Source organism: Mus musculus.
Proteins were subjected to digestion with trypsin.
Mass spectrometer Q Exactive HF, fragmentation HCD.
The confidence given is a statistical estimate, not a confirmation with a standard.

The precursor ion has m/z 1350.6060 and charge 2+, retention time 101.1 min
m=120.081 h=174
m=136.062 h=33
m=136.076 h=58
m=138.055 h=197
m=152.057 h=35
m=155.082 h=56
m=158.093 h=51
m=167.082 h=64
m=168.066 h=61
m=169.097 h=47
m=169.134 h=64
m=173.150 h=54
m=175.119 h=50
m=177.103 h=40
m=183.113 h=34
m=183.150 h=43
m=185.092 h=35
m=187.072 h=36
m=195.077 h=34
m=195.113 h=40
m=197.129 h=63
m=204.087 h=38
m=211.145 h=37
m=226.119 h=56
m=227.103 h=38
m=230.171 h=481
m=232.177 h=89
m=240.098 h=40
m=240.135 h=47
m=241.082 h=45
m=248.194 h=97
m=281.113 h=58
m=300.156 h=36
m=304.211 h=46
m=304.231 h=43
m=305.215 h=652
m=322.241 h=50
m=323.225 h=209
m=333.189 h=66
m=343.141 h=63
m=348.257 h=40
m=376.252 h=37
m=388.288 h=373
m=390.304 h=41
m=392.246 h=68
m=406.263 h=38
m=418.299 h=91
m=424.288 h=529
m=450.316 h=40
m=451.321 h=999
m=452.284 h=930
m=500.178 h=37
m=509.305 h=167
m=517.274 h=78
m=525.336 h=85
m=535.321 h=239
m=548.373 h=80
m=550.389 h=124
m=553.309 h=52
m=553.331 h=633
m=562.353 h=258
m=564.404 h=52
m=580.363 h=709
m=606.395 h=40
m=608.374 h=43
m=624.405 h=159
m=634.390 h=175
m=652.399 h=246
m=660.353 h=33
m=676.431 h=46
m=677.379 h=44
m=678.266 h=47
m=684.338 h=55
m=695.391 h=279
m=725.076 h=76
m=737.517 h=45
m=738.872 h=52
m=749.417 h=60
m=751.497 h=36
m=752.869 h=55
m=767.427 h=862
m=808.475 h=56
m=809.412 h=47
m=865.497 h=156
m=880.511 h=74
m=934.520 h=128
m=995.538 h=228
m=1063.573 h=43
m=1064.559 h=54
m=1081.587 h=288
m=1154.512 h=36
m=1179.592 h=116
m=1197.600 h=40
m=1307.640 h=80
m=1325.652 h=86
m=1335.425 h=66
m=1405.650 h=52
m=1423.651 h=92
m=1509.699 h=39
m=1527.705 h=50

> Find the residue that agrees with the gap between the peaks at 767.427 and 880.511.
They sit 113.084 apart, and that matches leucine or isoleucine (L/I) (residue mass 113.084).

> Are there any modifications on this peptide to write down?
Yes. The peptide carries the following: a TMTpro tag on the N-terminus, phosphorylation on S7, phosphorylation on S12 and a TMTpro tag on K17.

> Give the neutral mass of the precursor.
2699.197 Da, calculated as (m/z − 1.00728) × 2.

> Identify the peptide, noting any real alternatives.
{"(tmtpro)-FTVDLDS(ph)DEDFS(ph)GLDEK(tmtpro)": "highly likely"}

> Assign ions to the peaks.
451.321 y1 | 580.363 y2 | 695.391 y3 | 808.475 y4 | 865.497 y5 | 452.284 b1 | 553.331 b2 | 652.399 b3 | 767.427 b4 | 880.511 b5 | 995.538 b6 | 562.353 y2-H2O | 677.379 y3-H2O | 934.520 y6-H3PO4 | 1081.587 y7-H3PO4 | 1325.652 y9-H3PO4 | 535.321 b2-H2O | 634.390 b3-H2O | 749.417 b4-H2O | 1064.559 b7-H3PO4 | 1179.592 b8-H3PO4 | 424.288 a1 | 525.336 a2 | 624.405 a3 | 120.081 immonium F | 305.215 tag ion

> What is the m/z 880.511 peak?
At m/z 880.511: b5, corresponding to the first 5 residues (FTVDL), charge 1+.

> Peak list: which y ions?
y1, y2, y3, y4 and y5.